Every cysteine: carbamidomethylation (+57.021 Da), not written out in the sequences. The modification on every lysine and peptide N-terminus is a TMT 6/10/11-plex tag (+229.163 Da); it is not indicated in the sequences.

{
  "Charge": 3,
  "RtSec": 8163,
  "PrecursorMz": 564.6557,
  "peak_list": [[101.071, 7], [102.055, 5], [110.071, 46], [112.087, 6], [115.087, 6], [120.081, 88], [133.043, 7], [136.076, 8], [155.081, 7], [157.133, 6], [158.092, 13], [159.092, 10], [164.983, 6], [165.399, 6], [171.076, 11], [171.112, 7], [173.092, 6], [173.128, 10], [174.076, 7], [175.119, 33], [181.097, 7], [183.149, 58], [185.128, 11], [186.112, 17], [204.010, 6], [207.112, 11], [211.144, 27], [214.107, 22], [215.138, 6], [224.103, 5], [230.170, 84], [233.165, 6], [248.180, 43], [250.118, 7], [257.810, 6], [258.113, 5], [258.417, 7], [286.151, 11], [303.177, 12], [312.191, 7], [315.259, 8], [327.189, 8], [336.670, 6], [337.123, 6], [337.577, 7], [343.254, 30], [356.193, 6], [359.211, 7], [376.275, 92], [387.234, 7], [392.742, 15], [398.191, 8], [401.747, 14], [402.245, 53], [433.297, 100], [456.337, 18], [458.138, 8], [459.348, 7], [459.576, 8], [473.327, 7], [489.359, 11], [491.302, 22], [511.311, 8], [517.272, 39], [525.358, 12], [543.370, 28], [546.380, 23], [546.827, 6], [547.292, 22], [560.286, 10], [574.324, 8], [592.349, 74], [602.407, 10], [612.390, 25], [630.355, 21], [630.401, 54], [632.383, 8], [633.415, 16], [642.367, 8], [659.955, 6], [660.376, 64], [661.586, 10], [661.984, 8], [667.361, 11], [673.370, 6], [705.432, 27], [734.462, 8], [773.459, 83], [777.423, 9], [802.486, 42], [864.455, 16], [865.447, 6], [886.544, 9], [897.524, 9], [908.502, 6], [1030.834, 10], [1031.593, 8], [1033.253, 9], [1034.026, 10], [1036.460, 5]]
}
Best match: LISSPTSFIDVGAR (confidence 99%)
Mods: only the fixed ones; Molecular formula: C73[13C]4H127N18[15N]O23; Calculated monoisotopic mass: 1690.9457 Da; Matched intensity: 32%; From protein: Myotubularin-related protein 13 (Sbf2, E9PXF8); Organism: Mus musculus; Observed mass: 1690.945 Da; Order taken from the database: P5-T6, G12-A13
Identified fragments: {"imm F": 120.081, "intact tag": 230.170, "b4": 630.401, "y4": 402.245, "y5": 517.272, "y1": 175.119, "b1": 343.254, "b3": 543.370, "b4-H2O": 612.390, "y6": 630.355, "b2": 456.337, "y8": 864.455, "y1-NH3": 158.092, "y3": 303.177, "b3-H2O": 525.358, "y3-NH3": 286.151, "a4": 602.407, "y7": 777.423, "b7-H2O": 897.524, "a1": 315.259, "imm R-NH3": 112.087}

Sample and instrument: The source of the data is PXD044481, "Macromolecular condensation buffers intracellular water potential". Organism(s): Mus musculus. Digest: trypsin. The instrument in this experiment was Q Exactive; ions were fragmented by HCD.